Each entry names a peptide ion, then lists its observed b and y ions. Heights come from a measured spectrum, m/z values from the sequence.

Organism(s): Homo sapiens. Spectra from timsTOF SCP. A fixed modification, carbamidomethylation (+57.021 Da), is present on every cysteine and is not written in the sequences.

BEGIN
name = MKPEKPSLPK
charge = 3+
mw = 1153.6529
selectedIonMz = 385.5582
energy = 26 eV
ProductMz	relative abundance	Ion
271.1708	842	y5²⁺
444.2816	542	y4
448.2660	1000	y8²⁺
541.3344	558	y5
614.3331	521	b5
669.4294	405	y6
798.4720	437	y7
895.5247	374	y8
END

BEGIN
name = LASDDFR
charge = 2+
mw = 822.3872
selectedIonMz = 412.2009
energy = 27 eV
ProductMz	relative abundance	Ion
322.1874	548	y2
437.2143	274	y3
552.2413	144	y4
639.2733	1000	y5
710.3104	541	y6
END

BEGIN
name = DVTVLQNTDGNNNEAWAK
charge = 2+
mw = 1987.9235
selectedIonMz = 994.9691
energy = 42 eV
ProductMz	relative abundance	Ion
215.1026	111	b2
218.1499	244	y2
316.1503	414	b3
404.2292	417	y3
415.2187	1000	b4
475.2664	307	y4
528.3028	852	b5
604.3090	251	y5
656.3614	422	b6
718.3519	202	y6
770.4043	285	b7
832.3948	88	y7
871.4520	202	b8
946.4377	111	y8
986.4789	183	b9
1003.4592	69	y9
1043.5004	123	b10
1118.4861	155	y10
1157.5433	79	b11
1219.5338	137	y11
1333.5768	82	y12
1461.6353	157	y13
1574.7194	65	y14
1585.7089	87	b15
1673.7878	55	y15
END

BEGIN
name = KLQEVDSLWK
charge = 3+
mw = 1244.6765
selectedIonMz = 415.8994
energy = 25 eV
ProductMz	relative abundance	Ion
333.1921	488	y2
370.2449	725	b3
446.2762	882	y3
499.2875	1000	b4
533.3082	788	y4
648.3351	488	y5
713.3828	583	b6
876.4462	480	y7
END